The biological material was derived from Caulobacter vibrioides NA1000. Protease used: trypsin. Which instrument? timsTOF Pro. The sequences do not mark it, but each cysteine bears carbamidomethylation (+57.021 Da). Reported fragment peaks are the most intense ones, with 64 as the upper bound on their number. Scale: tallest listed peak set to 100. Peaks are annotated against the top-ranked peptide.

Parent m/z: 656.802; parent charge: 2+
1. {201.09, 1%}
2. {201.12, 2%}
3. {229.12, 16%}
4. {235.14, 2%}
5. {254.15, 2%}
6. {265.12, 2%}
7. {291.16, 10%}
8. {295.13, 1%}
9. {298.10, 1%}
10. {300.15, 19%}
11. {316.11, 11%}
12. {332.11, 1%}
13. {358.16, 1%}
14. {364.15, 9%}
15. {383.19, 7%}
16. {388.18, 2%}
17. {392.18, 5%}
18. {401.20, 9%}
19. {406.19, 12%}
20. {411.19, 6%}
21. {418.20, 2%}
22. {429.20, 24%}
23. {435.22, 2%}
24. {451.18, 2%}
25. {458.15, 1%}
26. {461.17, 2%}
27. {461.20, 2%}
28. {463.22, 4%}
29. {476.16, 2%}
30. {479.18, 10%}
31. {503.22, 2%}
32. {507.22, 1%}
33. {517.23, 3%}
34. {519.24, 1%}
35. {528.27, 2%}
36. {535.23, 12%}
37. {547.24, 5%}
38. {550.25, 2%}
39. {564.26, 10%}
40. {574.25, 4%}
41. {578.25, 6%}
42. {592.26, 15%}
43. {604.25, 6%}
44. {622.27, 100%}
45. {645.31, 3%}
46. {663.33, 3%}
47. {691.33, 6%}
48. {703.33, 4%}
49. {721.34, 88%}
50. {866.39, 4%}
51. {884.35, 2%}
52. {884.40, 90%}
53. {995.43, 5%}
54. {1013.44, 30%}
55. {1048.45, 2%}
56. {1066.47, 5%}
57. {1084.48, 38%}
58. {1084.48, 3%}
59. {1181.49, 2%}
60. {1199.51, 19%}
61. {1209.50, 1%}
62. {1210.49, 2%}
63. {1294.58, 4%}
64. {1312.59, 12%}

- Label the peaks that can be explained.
  y3 at 291.16, y4 at 406.19, y5 at 535.23, y6 at 622.27, y7 at 721.34, y8 at 884.40, y9 at 1013.44, y9^2 at 507.22, y10 at 1084.48, y11 at 1199.51, b2 at 229.12, b3 at 300.15, b4 at 429.20, b5 at 592.26, b6 at 691.33, y4-H2O at 388.18, y5-H2O at 517.23, y6-H2O at 604.25, y7-H2O at 703.33, y8-H2O at 866.39, y9-H2O at 995.43, y10-H2O at 1066.47, y11-H2O at 1181.49, b4-H2O at 411.19, b5-H2O at 574.25, a2 at 201.12, a4 at 401.20, a5 at 564.26, a6 at 663.33, p at 1312.59, AE internal at 201.09, DAE-H2O internal at 298.10, DAE internal at 316.11, SED internal at 332.11, AEY internal at 364.15, EYV internal at 392.18, AEYV internal at 463.22, DAEY internal at 479.18

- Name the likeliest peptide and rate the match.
  LDAEYVSEDGSK
Probability correct: 99%
Other candidates: none